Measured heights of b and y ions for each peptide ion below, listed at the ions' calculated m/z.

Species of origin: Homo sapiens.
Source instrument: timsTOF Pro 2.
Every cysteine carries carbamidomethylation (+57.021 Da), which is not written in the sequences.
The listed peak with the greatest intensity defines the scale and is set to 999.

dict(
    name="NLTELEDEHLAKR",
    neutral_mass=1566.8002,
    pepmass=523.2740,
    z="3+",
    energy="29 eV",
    peak_list=[
    (374.251, 999, "y3"),
    (487.335, 863, "y4"),
    (499.257, 664, "y8++"),
    (555.799, 361, "y9++"),
    (620.320, 696, "y10++"),
    (624.394, 664, "y5"),
    (670.844, 994, "y11++"),
    (753.437, 696, "y6"),
    (868.464, 549, "y7"),
    (997.506, 884, "y8"),
    (1110.590, 335, "y9")
]
)

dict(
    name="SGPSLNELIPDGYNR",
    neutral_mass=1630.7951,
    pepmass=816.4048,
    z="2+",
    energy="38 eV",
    peak_list=[
    (242.114, 108, "b3"),
    (442.230, 136, "b5"),
    (452.225, 13, "y3"),
    (509.247, 201, "y4"),
    (556.273, 59, "b6"),
    (624.274, 157, "y5"),
    (685.315, 420, "b7"),
    (721.326, 999, "y6"),
    (798.399, 229, "b8"),
    (834.410, 656, "y7"),
    (911.483, 370, "b9"),
    (947.495, 135, "y8"),
    (1008.536, 141, "b10"),
    (1076.537, 153, "y9"),
    (1190.580, 221, "y10"),
    (1303.664, 180, "y11"),
    (1390.696, 100, "y12")
]
)

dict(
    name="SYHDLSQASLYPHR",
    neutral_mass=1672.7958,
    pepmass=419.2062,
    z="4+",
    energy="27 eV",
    peak_list=[
    (312.178, 436, "y2"),
    (343.193, 299, "y5++"),
    (388.162, 344, "b3"),
    (409.231, 999, "y3"),
    (486.257, 672, "y8++"),
    (503.188, 577, "b4"),
    (572.294, 562, "y4"),
    (616.273, 273, "b5"),
    (685.378, 410, "y5"),
    (703.305, 344, "b6"),
    (712.357, 284, "y12++"),
    (772.410, 224, "y6"),
    (843.447, 344, "y7"),
    (902.400, 250, "b8"),
    (989.432, 324, "b9")
]
)

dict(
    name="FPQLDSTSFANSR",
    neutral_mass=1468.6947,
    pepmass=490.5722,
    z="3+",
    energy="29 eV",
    peak_list=[
    (297.653, 339, "y5++"),
    (373.187, 349, "b3"),
    (376.194, 999, "y3"),
    (447.231, 731, "y4"),
    (486.271, 242, "b4"),
    (594.299, 544, "y5"),
    (601.298, 290, "b5"),
    (661.820, 262, "y12++"),
    (681.331, 467, "y6"),
    (688.330, 165, "b6"),
    (789.378, 240, "b7"),
    (876.410, 191, "b8"),
    (1023.478, 116, "b9")
]
)

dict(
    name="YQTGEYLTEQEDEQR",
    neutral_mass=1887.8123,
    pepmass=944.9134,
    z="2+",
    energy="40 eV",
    peak_list=[
    (547.247, 999, "y4"),
    (579.241, 86, "b5"),
    (676.290, 404, "y5"),
    (956.436, 589, "b8"),
    (1034.438, 490, "y8"),
    (1085.479, 622, "b9")
]
)

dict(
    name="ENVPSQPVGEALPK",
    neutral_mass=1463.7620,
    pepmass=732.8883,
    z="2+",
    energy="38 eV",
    peak_list=[
    (244.093, 999, "b2"),
    (244.166, 767, "y2"),
    (343.161, 935, "b3"),
    (557.329, 697, "y5"),
    (614.351, 918, "y6"),
    (655.305, 505, "b6"),
    (810.472, 349, "y8"),
    (851.426, 500, "b8"),
    (1025.563, 192, "y10"),
    (1122.615, 569, "y11"),
    (1221.611, 436, "b12"),
    (1221.684, 58, "y12")
]
)

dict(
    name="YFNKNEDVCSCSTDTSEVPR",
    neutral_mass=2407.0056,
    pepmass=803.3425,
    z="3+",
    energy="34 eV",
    peak_list=[
    (272.172, 594, "y2"),
    (311.139, 551, "b2"),
    (344.685, 414, "y6++"),
    (456.198, 495, "b7++"),
    (500.283, 356, "y4"),
    (553.277, 430, "b4"),
    (576.253, 612, "y10++"),
    (585.748, 999, "b9++"),
    (587.315, 464, "y5"),
    (619.770, 637, "y11++"),
    (629.264, 451, "b10++"),
    (667.320, 192, "b5"),
    (688.362, 449, "y6"),
    (699.785, 393, "y12++"),
    (709.279, 449, "b11++"),
    (752.795, 538, "b12++"),
    (796.362, 315, "b6"),
    (803.319, 594, "b13++"),
    (803.389, 377, "y7"),
    (806.833, 334, "y14++"),
    (860.833, 436, "b14++"),
    (904.437, 529, "y8"),
    (911.389, 281, "b7"),
    (954.872, 430, "b16++"),
    (991.469, 711, "y9"),
    (1010.458, 414, "b8"),
    (1049.444, 519, "y18++"),
    (1068.928, 210, "b18++"),
    (1122.978, 371, "y19++"),
    (1151.500, 900, "y10"),
    (1170.488, 362, "b9"),
    (1238.532, 322, "y11"),
    (1398.562, 93, "y12"),
    (1504.583, 281, "b12")
]
)

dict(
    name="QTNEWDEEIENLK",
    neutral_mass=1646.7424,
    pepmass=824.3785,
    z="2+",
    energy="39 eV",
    peak_list=[
    (344.156, 112, "b3"),
    (473.199, 640, "b4"),
    (503.282, 674, "y4"),
    (616.366, 999, "y5"),
    (659.278, 529, "b5"),
    (745.409, 572, "y6"),
    (774.305, 819, "b6"),
    (874.452, 659, "y7"),
    (989.479, 606, "y8"),
    (1175.558, 495, "y9")
]
)

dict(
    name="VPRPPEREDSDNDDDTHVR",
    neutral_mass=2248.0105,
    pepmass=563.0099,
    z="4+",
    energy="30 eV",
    peak_list=[
    (274.187, 739, "y2"),
    (353.230, 736, "b3"),
    (411.246, 544, "y3"),
    (512.294, 378, "y4"),
    (538.778, 999, "b9++"),
    (543.726, 701, "y9++"),
    (869.369, 531, "b15++"),
    (1173.477, 451, "y10")
]
)

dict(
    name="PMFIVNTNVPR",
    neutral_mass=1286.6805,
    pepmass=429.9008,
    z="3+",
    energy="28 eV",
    peak_list=[
    (229.101, 345, "b2"),
    (272.172, 702, "y2"),
    (371.240, 455, "y3"),
    (376.169, 999, "b3"),
    (485.283, 541, "y4"),
    (489.253, 544, "b4"),
    (586.331, 721, "y5"),
    (588.321, 336, "b5"),
    (700.374, 306, "y6"),
    (702.364, 452, "b6"),
    (799.442, 318, "y7")
]
)